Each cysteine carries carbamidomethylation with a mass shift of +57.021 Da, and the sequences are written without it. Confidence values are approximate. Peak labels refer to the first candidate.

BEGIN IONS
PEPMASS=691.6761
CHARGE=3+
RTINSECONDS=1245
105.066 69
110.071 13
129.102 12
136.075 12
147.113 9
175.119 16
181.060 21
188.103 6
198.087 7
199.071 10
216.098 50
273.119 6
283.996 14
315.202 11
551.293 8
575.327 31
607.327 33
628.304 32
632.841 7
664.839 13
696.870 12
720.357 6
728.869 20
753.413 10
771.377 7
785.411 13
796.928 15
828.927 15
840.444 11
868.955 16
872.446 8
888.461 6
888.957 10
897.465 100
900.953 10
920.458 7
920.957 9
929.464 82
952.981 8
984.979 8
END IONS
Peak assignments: 110.071 -> H immonium, 175.119 -> y1, 188.103 -> a2, 198.087 -> b2-H2O, 199.071 -> b2-NH3, 216.098 -> b2, 273.119 -> b3, 575.327 -> y10-CH4SO++, 607.327 -> y10++, 632.841 -> y11-CH4SO++, 664.839 -> y11++, 696.870 -> y12-CH4SO++, 720.357 -> y12-NH3++, 728.869 -> y12++, 753.413 -> y13-CH4SO++, 785.411 -> y13++, 796.928 -> y14-CH4SO++, 828.927 -> y14++, 840.444 -> y15-CH4SO++, 868.955 -> y16-CH4SO++, 872.446 -> y15++, 897.465 -> y17-CH4SO++, 900.953 -> y16++, 920.458 -> y17-H2O++, 920.957 -> y17-NH3++, 929.464 -> y17++, 984.979 -> y18-NH3++
Peptide call: SQGGSSLQDGSLELM[Oxidation]VHRR
Probability correct: 0.65
Not ruled out: SQGGSSLQDGSLELMVH[Oxidation]RR (confidence 0.05); none of these (confidence 0.30)
The doubt is over which residue is modified.

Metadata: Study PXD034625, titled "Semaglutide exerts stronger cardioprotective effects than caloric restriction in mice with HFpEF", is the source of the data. Taxon: Mus musculus. Proteins from plasma digested with trypsin, peptides fractionated offline (Dionex Ultimate 3000), separated by Easy-nLC 1200 and measured on Orbitrap Exploris 480 or Q Exactive HF; DDA library runs, DIA for samples. Sample details: material: blood plasma. Proteins were cut into peptides with trypsin. The method of fragmentation was HCD.